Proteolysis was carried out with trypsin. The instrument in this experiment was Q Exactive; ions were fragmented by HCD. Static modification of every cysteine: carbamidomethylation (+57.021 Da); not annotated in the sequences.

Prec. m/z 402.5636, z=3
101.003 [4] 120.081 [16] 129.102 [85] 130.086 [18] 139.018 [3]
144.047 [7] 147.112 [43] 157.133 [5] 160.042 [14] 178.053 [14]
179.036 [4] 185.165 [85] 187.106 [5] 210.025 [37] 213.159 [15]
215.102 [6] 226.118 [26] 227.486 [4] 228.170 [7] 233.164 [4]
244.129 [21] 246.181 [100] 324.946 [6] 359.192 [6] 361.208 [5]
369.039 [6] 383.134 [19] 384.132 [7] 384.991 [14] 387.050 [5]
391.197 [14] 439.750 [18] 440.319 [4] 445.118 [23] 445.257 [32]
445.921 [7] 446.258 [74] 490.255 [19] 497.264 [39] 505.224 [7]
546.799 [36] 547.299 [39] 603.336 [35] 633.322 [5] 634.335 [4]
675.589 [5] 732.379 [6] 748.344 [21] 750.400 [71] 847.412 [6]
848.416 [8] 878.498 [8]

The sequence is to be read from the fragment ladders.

The precursor at m/z 402.5636 with charge 3+ has a neutral mass of 1204.669 Da.

y series from the C-terminal end, starting value H2O + H+ (19.018):
y1 147.112: +128.094 = K
y2 246.181: +99.069 = V
y3 361.208: +115.027 = D
y4 490.255: +129.047 = E
y5 603.336: +113.081 = L/I
y6 750.400: +147.064 = F
y7 878.498: +128.098 = K
Remainder from the last y ion to MH+: 327.18 = a stretch that the mass alone does not identify

Sequence with mass gaps: [gap 327.18]KFLEDVK. Each L may be isoleucine.

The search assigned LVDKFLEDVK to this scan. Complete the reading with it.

The gap of 327.18 is LVD, calculated 327.179.
Peptide mass: 1204.670 Da (calculated).

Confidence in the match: 99%
Marked peaks: F immonium (120.081), y1-H2O (129.102), y1-NH3 (130.086), y1 (147.112), a2 (185.165), internal VD-CO (187.106), b2 (213.159), internal VD (215.102), y2-H2O (228.170), internal DK (244.129), y2 (246.181), y3 (361.208), internal DKF (391.197), y7++ (439.750), y4 (490.255), y8++ (497.264), internal FLED (505.224), y9++ (546.799), y9++ M+1 (547.299), y5 (603.336), y6 (750.400), y7 (878.498)